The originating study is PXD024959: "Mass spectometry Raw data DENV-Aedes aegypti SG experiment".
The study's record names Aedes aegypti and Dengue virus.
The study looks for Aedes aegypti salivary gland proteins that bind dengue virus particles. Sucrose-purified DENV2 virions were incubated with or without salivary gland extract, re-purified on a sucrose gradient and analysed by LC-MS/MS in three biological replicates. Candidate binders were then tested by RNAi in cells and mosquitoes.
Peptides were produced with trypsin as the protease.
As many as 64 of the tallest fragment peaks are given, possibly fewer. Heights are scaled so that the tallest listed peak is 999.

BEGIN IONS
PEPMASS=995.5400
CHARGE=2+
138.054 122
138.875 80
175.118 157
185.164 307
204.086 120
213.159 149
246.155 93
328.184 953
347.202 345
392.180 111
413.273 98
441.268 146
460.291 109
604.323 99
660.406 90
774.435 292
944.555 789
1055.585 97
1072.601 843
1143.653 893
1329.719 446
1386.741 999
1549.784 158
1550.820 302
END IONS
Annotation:
  175.118 y1+
  185.164 a2+
  213.159 b2+
  246.155 y2+
  328.184 b3+
  347.202 y3+
  392.180 internal DLY
  413.273 a4+
  441.268 b4+
  460.291 y4+
  604.323 b5+
  660.406 y6+
  774.435 y7+
  944.555 y9+
  1055.585 y10-NH3+
  1072.601 y10+
  1143.653 y11+
  1329.719 y12+
  1386.741 y13+
  1549.784 y14+
Assignment: LVDLYGWAQGINSLITAR
Reliability: near certain, 99%
Other candidates: n/a
Theoretical neutral mass: 1989.0684 Da | Precursor neutral mass: 1989.065 Da | Order not shown by the fragments: L1-V2, G10-I11, S13-L14